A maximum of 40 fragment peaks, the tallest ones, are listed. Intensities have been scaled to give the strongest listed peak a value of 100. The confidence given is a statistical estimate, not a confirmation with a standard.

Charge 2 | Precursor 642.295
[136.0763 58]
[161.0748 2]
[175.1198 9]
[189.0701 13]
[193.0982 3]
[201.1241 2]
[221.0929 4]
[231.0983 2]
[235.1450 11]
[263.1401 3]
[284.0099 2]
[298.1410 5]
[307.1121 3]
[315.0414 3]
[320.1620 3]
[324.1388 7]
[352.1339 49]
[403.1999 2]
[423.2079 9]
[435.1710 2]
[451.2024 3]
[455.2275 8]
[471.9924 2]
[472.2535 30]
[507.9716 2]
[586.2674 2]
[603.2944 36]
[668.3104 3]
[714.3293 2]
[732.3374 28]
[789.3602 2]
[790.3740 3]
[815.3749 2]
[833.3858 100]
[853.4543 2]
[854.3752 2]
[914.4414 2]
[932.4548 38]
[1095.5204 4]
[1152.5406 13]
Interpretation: MGYVTEMPAER 0.99
Modified residues: none
Formula: C54H86N14O18S2
Bonds covered: 8 of 10
Assignments: [(175.1198, "y1"), (472.2535, "y4"), (603.2944, "y5"), (732.3374, "y6"), (833.3858, "y7"), (932.4548, "y8"), (1095.5204, "y9"), (1152.5406, "y10"), (189.0701, "b2"), (352.1339, "b3"), (451.2024, "b4"), (455.2275, "y4-NH3"), (586.2674, "y5-NH3"), (714.3293, "y6-H2O"), (815.3749, "y7-H2O"), (914.4414, "y8-H2O"), (161.0748, "a2"), (324.1388, "a3"), (423.2079, "a4"), (193.0982, "int GY-CO"), (201.1241, "int VT"), (221.0929, "int GY"), (231.0983, "int TE"), (235.1450, "int YV-CO"), (263.1401, "int YV"), (298.1410, "int PAE"), (320.1620, "int GYV"), (136.0763, "Y immonium")]

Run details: Sample: Homo sapiens. Note that fragmentation was by HCD.